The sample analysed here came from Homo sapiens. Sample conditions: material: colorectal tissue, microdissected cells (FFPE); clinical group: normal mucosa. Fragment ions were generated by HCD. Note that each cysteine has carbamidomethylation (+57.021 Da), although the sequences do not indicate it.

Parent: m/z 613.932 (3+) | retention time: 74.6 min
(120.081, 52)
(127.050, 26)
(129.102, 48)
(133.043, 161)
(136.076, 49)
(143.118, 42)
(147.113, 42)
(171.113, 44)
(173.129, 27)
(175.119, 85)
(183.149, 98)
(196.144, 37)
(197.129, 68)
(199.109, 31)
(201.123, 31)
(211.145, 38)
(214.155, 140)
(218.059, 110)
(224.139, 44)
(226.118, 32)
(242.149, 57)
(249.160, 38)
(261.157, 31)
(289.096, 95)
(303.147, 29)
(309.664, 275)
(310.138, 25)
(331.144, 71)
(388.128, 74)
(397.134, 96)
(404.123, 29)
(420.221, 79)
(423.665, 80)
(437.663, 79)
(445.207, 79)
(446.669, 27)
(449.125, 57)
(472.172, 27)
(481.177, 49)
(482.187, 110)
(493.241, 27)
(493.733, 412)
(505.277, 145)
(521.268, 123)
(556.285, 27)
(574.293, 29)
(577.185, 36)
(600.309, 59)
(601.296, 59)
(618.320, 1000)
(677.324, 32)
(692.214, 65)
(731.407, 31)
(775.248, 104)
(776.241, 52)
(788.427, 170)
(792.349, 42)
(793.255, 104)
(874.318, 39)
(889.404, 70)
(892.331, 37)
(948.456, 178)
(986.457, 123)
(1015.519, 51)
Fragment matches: y1 = 175.119, y4 = 420.221, y5 = 521.268, y6 = 618.320, y6²⁺ = 309.664, y7 = 731.407, y8 = 788.427, y9 = 948.456, b2 = 289.096, b3 = 449.125, b4 = 577.185, b5 = 692.214, b6 = 793.255, b7 = 892.331, y6-H2O = 600.309, y6-NH3 = 601.296, b6-H2O = 775.248, b6-NH3 = 776.241, b7-H2O = 874.318, a1 = 133.043, int GL-CO = 143.118, int GL = 171.113, int TV-CO = 173.129, int LP-CO = 183.149, int PT = 199.109, int TV = 201.123, int LP = 211.145, int CG = 218.059, int CGL = 331.144, int CQD = 404.123
Top candidate: CQCQDTVCGLPTGTSR
Assignment confidence: confident
Modified residues: only the fixed ones; Molecular formula: C70H118N24O28S3; Measured neutral mass: 1838.774 Da